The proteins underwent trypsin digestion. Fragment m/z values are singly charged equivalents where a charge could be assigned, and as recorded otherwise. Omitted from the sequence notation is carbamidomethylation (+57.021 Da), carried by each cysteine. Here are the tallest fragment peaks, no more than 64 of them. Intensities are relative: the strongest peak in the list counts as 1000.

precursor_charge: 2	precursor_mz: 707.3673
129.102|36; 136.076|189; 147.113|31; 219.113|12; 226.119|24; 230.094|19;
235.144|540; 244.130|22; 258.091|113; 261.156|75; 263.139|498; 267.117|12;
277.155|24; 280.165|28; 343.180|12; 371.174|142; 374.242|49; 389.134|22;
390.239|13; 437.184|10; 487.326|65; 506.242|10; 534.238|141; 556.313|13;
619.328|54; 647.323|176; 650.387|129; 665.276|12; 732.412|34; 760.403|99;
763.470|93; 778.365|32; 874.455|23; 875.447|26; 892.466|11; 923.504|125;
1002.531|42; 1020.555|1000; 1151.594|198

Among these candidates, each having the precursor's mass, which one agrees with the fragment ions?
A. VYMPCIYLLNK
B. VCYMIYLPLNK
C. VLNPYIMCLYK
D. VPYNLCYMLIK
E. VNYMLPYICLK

A - VYMPCIYLLNK.

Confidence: 99%
What each peak is: 147.113 is y1 +K, 261.156 is y2 +N, 374.242 is y3 +L, 487.326 is y4 +L, 650.387 is y5 +Y, 763.470 is y6 +I, 923.504 is y7 +C, 1020.555 is y8 +P, 1151.594 is y9 +M, 263.139 is b2 +VY, 129.102 is y1-H2O, 244.130 is y2-NH3, 235.144 is a2, 230.094 is internal PC-CO, 258.091 is internal PC, 277.155 is internal IY, 371.174 is internal PCI, 389.134 is internal MPC, 390.239 is internal IYL, 437.184 is internal CIY, 534.238 is internal PCIY, 647.323 is internal PCIYL, 760.403 is internal PCIYLL, 136.076 is imm(Y)